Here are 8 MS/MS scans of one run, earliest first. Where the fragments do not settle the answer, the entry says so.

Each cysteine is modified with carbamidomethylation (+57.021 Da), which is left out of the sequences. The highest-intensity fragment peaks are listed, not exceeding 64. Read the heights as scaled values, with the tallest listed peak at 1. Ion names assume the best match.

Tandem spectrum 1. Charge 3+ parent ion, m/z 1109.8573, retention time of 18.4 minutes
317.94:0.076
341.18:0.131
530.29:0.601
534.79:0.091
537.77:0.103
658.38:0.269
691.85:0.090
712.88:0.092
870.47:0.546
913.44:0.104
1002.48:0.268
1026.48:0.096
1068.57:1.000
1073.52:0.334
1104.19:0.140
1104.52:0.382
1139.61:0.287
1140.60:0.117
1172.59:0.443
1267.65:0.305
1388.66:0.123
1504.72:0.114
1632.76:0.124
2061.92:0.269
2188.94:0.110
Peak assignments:
y5 530.29
y6 +K 658.38
y8 +PD 870.47
y10 +PT 1068.57
y10 2+ 534.79
y11 +A 1139.61
y13 +GA 1267.65
y14 2+ +D 691.85
b10 1002.48
b11 +A 1073.52
b12 +V 1172.59
b14 +TD 1388.66
b16 +DE 1632.76
b22 2188.94
precursor-NH3 3+ 1104.19
internal PDK 341.18
precursor-NH3 3+ M+1 1104.52
Top candidate: SGTRPSESSLAVTDDEQGQDGAAPTPDKPASQK
Est. probability: 90%
Alternatives: none close

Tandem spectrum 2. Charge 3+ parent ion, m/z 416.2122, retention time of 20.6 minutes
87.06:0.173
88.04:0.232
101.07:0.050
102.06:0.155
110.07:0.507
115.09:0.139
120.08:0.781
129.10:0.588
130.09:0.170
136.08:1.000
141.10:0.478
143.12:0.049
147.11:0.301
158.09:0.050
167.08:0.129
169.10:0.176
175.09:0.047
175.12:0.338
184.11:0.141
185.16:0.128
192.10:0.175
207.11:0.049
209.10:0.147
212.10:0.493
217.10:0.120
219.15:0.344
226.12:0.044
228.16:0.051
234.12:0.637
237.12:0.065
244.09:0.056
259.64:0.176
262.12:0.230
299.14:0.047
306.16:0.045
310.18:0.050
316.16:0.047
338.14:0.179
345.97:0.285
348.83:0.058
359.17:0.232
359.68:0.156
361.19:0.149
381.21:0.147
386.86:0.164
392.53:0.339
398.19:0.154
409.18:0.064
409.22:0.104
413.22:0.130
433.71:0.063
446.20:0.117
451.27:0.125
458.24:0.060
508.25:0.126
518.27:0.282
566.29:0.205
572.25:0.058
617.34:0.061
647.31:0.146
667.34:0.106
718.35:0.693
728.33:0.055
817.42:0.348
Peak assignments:
y1 +K 147.11
y2 +Y 310.18
y3 +A 381.21
y4 +H 518.27
y4 2+ 259.64
y5 +E 647.31
y6 +A 718.35
y6 2+ 359.68
y7 +V 817.42
y10 3+ +PNF 392.53
b2 +AP 169.10
b8 2+ 433.71
y1-H2O 129.10
y1-NH3 130.09
a2 141.10
internal PN-CO 184.11
internal HA 209.10
internal PN 212.10
internal NF-CO 234.12
internal NF 262.12
internal AEH 338.14
internal NFV 361.19
internal PNFV 458.24
immonium N 87.06
immonium E 102.06
immonium H 110.07
immonium F 120.08
immonium Y 136.08
Top candidate: APNFVAEHAYK
Est. probability: 99%
Alternatives: none close

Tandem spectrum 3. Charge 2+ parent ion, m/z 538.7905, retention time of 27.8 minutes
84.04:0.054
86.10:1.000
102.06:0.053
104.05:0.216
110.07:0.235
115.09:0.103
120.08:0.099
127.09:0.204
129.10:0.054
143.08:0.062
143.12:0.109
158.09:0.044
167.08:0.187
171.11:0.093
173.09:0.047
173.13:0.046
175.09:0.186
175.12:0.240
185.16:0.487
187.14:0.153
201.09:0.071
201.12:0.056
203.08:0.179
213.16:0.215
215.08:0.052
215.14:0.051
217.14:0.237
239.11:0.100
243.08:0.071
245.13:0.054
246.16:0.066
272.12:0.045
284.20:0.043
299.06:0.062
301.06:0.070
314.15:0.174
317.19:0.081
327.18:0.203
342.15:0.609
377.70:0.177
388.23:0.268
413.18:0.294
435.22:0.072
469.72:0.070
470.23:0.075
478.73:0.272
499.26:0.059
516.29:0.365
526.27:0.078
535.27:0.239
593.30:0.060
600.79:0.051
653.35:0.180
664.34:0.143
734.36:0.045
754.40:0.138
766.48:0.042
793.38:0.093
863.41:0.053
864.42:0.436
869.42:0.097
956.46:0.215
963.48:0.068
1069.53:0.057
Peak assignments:
y1 +R 175.12
y2 +A 246.16
y5 +AEF 593.30
y6 +A 664.34
y7 +E 793.38
y8 +A 864.42
y9 +V 963.48
b2 +IV 213.16
b3 +A 284.20
y1-NH3 158.09
a2 185.16
internal AEA 272.12
immonium E-H2O 84.04
immonium L/I 86.10
immonium E 102.06
immonium F 120.08
Top candidate: IVAEAAEFAR
Est. probability: 99%
Alternatives: none close

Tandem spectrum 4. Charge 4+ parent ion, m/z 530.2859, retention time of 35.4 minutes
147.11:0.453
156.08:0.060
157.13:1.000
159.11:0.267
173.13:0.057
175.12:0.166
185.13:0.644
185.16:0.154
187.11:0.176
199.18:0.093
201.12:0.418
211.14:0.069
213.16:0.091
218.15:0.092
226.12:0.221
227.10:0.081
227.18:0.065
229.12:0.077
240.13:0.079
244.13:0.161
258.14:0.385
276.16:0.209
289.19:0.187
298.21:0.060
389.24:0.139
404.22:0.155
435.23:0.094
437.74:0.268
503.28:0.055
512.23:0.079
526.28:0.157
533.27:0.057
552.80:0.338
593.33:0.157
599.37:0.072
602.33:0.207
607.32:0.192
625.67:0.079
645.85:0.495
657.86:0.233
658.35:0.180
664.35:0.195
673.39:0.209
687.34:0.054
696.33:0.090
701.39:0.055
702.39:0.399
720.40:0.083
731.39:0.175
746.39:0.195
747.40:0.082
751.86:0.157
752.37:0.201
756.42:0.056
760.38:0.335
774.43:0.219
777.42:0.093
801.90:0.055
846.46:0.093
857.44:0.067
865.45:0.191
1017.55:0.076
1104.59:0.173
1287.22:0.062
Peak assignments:
y1 +K 147.11
y2 +E 276.16
y3 +I 389.24
y5 +PI 599.37
y10 2+ 593.33
y11 2+ +E 657.86
y12 2+ +F 731.39
y16 3+ 625.67
b2 +KD 244.13
b13 2+ 760.38
b15 2+ +PI 865.45
y2-H2O 258.14
b2-H2O 226.12
b2-NH3 227.10
b5-NH3 512.23
b13-NH3 2+ 751.86
b13-NH3 2+ M+1 752.37
Top candidate: KDLGDKFEDRPFAPIIEK
Est. probability: 90%
Alternatives: none close
Probably mixed in: ALLSVSDKTGLVDAAK [z=3] - b2 185.13, y2 218.15, y3 289.19, b3 298.21, y4 404.22, y5 503.28, y7 673.39, y8 774.43, y10 1017.55, y11 1104.59

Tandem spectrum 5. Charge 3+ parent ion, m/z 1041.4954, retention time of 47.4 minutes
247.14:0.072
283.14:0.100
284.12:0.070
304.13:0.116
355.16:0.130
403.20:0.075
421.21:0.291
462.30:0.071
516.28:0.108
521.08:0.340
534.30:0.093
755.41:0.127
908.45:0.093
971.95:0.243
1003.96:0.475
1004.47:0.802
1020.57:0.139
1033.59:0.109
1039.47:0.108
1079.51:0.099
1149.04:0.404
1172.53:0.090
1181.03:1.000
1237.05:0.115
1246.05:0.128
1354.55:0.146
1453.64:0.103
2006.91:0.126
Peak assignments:
y8 1079.51
y10 +CD 1354.55
y11 +V 1453.64
y17 2006.91
y17 2+ 1003.96
y18 2+ +A 1039.47
y21 2+ +PGE 1181.03
b5 534.30
y21-CH4SO 2+ 1149.04
y21-NH3 2+ 1172.53
y22-NH3 2+ 1237.05
b5-H2O 516.28
internal FV 247.14
internal PGQ 283.14
internal EPG 284.12
internal PGEA 355.16
internal SSFV 421.21
y17 2+ M+1 1004.47
Top candidate: VLSSFVEPGEAPGQGTIVCDEEEIM(+15.99)EKR
Est. probability: 90%
Alternatives: none close

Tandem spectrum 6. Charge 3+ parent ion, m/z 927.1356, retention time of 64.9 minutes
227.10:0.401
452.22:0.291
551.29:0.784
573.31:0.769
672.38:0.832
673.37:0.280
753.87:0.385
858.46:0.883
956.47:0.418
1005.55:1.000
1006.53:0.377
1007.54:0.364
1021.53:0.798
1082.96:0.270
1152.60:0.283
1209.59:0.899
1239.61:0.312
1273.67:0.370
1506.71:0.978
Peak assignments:
y5 573.31
y6 +V 672.38
y7 +W 858.46
y8 +Y 1021.53
y10 +GM 1209.59
y13 +PEA 1506.71
y13 2+ 753.87
b13 1273.67
internal PE 227.10
Top candidate: VKSGPDGAVTFTLPEAGMYWVNANVR
Est. probability: 60%
Alternatives: anything else 40%

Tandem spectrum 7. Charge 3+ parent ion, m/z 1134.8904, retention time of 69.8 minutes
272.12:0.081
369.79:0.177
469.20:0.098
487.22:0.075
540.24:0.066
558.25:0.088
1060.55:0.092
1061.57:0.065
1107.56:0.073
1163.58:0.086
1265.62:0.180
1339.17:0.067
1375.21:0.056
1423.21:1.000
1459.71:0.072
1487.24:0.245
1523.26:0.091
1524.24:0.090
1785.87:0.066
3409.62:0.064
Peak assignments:
y9 1060.55
y20 2+ 1163.58
y22 2+ +GF 1265.62
y23 2+ +F 1339.17
y25 2+ +PA 1423.21
y27 2+ +GA 1487.24
b6 487.22
b7 +A 558.25
b6-H2O 469.20
b7-H2O 540.24
internal AEA 272.12
Top candidate: ASAEAGAPAFGFINAVQNEREPDSAPVLTMWR
Est. probability: 60%
Alternatives: anything else 40%

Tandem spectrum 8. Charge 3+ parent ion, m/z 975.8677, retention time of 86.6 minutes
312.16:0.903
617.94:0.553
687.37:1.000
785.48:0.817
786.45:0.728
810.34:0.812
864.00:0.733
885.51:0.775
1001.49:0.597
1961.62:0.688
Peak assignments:
y7 785.48
y16 2+ 864.00
b7 786.45
b8 +V 885.51
internal PVD 312.16
internal PVDIYV 687.37
Top candidate: VVPVDIYVPGCPPTAEALVYGVLQLQK
Est. probability: 60%
Alternatives: anything else 40%

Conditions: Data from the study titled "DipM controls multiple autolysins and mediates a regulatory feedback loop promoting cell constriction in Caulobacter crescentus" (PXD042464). The analysed material came from Caulobacter vibrioides. The study maps protein interaction partners of the cell-division regulator DipM and its autolysin targets in Caulobacter crescentus by crosslinking co-immunoprecipitation and mass spectrometry. These runs belong to the SdpA-FLAG bait experiment, in which the FLAG-tagged lytic transglycosylase SdpA is compared with an untagged SdpA control strain. Sample details: strain: NA1000 derivative; material: cells; extract: anti-FLAG co-immunoprecipitation after formaldehyde crosslinking. Proteins were proteolysed with trypsin. Acquired on Q Exactive Plus with HCD.